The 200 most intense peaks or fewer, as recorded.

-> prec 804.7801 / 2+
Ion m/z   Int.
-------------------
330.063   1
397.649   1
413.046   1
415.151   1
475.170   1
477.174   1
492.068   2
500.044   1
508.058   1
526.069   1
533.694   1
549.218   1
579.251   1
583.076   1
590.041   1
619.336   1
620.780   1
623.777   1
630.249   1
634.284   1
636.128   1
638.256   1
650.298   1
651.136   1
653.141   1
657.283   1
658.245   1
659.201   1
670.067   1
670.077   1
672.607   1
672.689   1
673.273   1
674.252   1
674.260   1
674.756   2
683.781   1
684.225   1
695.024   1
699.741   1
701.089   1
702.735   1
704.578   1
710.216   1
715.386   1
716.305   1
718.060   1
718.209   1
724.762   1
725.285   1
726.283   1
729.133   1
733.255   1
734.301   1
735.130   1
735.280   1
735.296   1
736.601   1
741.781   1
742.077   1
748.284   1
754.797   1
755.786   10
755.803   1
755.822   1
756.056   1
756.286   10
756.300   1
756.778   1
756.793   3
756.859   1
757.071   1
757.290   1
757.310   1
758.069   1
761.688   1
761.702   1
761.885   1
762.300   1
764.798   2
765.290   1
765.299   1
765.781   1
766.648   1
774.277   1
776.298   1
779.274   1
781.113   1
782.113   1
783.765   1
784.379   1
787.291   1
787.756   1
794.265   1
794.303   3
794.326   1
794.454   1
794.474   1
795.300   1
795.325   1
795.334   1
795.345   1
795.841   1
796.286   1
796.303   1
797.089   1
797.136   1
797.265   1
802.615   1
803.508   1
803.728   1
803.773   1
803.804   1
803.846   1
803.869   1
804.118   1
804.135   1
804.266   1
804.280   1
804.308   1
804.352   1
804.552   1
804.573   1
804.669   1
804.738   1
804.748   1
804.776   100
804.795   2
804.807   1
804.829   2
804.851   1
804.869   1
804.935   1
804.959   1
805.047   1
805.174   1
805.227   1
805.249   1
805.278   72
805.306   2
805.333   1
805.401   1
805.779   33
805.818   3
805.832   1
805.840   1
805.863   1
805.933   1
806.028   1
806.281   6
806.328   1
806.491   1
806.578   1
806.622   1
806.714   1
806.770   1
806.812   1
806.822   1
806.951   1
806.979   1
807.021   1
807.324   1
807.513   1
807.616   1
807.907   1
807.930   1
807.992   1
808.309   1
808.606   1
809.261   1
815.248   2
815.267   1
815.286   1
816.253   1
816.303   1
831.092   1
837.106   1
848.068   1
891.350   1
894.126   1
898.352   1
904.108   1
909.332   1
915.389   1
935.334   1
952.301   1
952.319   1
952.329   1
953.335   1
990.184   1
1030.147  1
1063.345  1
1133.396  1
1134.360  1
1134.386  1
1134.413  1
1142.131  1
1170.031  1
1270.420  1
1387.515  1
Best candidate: GAY[+79.9663]REHPY[+79.9663]GRY[+79.9663]
Conf.: 40%
Alternatives: none close
Measured neutral mass: 1607.546 Da
Fragment assignments:
b_6++	397.649
y_3+	475.170
b_10++	674.252
y_4+	718.209
precursor-H3PO4++	755.786
b_6-H2O+	776.298
b_6+	794.303
precursor++	804.776
y_5+	815.248
y_5+ 13C	816.253
b_7+	891.350
y_6+	952.319
y_7-H2O+	1063.345
b_8+	1134.360

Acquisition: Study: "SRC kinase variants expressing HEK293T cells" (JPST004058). The biological material was derived from Homo sapiens. Conditions of this sample: strain: HEK293T; material: cell lysate; extract: TiO2 phosphopeptide enrichment. The digest was prepared with trypsin.